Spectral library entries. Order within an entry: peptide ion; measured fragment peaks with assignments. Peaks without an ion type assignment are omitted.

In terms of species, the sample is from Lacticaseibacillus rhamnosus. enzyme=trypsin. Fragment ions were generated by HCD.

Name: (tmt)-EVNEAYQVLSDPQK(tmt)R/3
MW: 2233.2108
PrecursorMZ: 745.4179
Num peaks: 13
136.075 13 Imm-Y
230.170 30 tag ion
359.215 6 b(1)
370.731 7 y(4)-NH3(2+)
379.247 100 y(4)(2+)
701.363 10 b(4)
757.484 17 y(4)
772.398 18 b(5)
935.460 11 b(6)
959.539 8 y(6)
1063.512 11 b(7)
1072.620 9 y(7)
1477.733 13 b(11)
Confidence: 90%